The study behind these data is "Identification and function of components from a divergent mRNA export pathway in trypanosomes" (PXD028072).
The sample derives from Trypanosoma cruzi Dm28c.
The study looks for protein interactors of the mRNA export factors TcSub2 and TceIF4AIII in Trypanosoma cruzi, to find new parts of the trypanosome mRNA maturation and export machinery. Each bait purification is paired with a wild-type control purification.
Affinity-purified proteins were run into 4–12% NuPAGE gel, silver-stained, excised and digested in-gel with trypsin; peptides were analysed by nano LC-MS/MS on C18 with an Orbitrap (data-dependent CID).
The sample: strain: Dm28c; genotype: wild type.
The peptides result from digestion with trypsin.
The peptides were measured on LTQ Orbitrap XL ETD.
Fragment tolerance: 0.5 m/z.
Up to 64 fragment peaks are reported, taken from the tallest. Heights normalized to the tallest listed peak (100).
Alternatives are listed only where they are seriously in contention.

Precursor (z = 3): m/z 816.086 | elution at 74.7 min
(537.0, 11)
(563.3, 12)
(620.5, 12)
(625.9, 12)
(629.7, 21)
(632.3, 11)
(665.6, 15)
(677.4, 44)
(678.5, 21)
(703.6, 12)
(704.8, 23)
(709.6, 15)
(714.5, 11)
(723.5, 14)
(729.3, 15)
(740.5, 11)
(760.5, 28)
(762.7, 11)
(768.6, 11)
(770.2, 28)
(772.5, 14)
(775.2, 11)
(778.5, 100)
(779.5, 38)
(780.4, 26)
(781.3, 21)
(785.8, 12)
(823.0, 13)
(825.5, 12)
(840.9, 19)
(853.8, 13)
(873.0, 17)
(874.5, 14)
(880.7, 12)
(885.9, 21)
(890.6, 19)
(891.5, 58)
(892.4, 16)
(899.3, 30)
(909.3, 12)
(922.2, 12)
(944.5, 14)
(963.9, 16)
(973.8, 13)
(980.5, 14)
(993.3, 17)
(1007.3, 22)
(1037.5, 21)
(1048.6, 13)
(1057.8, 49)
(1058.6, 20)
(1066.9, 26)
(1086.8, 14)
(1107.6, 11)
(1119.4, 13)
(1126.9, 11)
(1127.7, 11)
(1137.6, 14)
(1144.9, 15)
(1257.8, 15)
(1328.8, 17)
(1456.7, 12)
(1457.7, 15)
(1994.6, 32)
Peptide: GSAVTSEALNDVLAQVLTNTDATR
Assignment confidence: 0.90
Other possibilities: none found
Modifications: none; Molecular formula: C101H172N30O40; Cleavages seen: 10 of 23; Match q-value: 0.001; Protein's organism: Trypanosoma cruzi; Precursor neutral mass: 2445.236 Da
What each peak is:
(537.0, 11) unknown
(563.3, 12) y5
(620.5, 12) b13-H2O^2
(625.9, 12) unknown
(629.7, 21) b13^2
(632.3, 11) b7
(665.6, 15) unknown
(677.4, 44) y6
(678.5, 21) y6 13C
(703.6, 12) unknown
(704.8, 23) unknown
(709.6, 15) unknown
(714.5, 11) unknown
(723.5, 14) unknown
(729.3, 15) b15^2
(740.5, 11) unknown
(760.5, 28) unknown
(762.7, 11) unknown
(768.6, 11) unknown
(770.2, 28) unknown
(772.5, 14) unknown
(775.2, 11) unknown
(778.5, 100) y7
(779.5, 38) y7 13C
(780.4, 26) unknown
(781.3, 21) unknown
(785.8, 12) unknown
(823.0, 13) unknown
(825.5, 12) unknown
(840.9, 19) unknown
(853.8, 13) unknown
(873.0, 17) unknown
(874.5, 14) y8-NH3
(880.7, 12) unknown
(885.9, 21) b18^2
(890.6, 19) unknown
(891.5, 58) y8
(892.4, 16) y8 13C
(899.3, 30) y17-H2O^2
(909.3, 12) unknown
(922.2, 12) unknown
(944.5, 14) unknown
(963.9, 16) unknown
(973.8, 13) unknown
(980.5, 14) unknown
(993.3, 17) b20^2
(1007.3, 22) y19-H2O^2
(1037.5, 21) unknown
(1048.6, 13) unknown
(1057.8, 49) y20-H2O^2
(1058.6, 20) unknown
(1066.9, 26) y20^2
(1086.8, 14) unknown
(1107.6, 11) unknown
(1119.4, 13) unknown
(1126.9, 11) unknown
(1127.7, 11) b23-H2O^2 or b12-NH3
(1137.6, 14) unknown
(1144.9, 15) unknown
(1257.8, 15) b13
(1328.8, 17) b14
(1456.7, 12) b15
(1457.7, 15) unknown
(1994.6, 32) unknown